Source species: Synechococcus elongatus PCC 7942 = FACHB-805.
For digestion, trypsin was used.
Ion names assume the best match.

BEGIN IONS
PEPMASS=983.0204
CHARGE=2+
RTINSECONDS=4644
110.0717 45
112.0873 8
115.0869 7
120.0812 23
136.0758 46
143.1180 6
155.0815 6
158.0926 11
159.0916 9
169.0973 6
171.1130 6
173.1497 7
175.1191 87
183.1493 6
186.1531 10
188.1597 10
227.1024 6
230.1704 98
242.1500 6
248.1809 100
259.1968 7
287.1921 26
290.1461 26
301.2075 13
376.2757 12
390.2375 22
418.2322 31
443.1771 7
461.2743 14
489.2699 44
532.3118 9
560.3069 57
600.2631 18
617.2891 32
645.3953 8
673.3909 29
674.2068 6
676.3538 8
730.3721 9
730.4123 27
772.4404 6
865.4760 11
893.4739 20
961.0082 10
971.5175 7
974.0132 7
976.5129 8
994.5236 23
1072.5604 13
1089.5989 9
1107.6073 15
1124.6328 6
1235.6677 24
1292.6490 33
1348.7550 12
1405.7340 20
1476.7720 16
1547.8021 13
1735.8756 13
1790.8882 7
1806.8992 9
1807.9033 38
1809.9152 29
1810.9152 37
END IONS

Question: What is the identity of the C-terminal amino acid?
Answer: It is arginine (R).

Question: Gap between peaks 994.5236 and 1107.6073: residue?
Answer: Gap of 113.0837 observed, consistent with residue mass 113.0841 for leucine or isoleucine (L/I).

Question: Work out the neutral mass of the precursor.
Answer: M = (m/z − 1.00728) × 2 = 1964.026 Da.

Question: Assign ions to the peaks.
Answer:
m/z 175.1191: y_1
m/z 290.1461: y_2
m/z 617.2891: y_5
m/z 730.3721: y_6
m/z 971.5175: y_8
m/z 1072.5604: y_9
m/z 1292.6490: y_11
m/z 1405.7340: y_12
m/z 1476.7720: y_13
m/z 1547.8021: y_14
m/z 287.1921: b_1
m/z 418.2322: b_2
m/z 489.2699: b_3
m/z 560.3069: b_4
m/z 673.3909: b_5
m/z 730.4123: b_6
m/z 893.4739: b_7
m/z 994.5236: b_8
m/z 1107.6073: b_9
m/z 1235.6677: b_10
m/z 1348.7550: b_11
m/z 158.0926: y_1-NH3
m/z 600.2631: y_5-NH3
m/z 976.5129: b_8-H2O
m/z 1089.5989: b_9-H2O
m/z 259.1968: a_1
m/z 390.2375: a_2
m/z 461.2743: a_3
m/z 532.3118: a_4
m/z 645.3953: a_5
m/z 865.4760: a_7
m/z 974.0132: prec-H2O^2
m/z 143.1180: int(LG-CO)
m/z 171.1130: int(LG)
m/z 242.1500: int(LQ)
m/z 443.1771: int(PTED)
m/z 112.0873: imm R-NH3
m/z 136.0758: imm Y
m/z 230.1704: tag ion

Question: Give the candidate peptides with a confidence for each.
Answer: (tmt)-GMAALGYTLQLPTEDR, near certain

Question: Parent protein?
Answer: ATP-dependent zinc metalloprotease FtsH (ftsH, Q31NM5), residues 459 to 474; number of other genes with the same peptide: 1.

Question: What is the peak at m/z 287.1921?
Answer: The signal at m/z 287.1921 is annotated b_1: the first residue (G), charge 1+.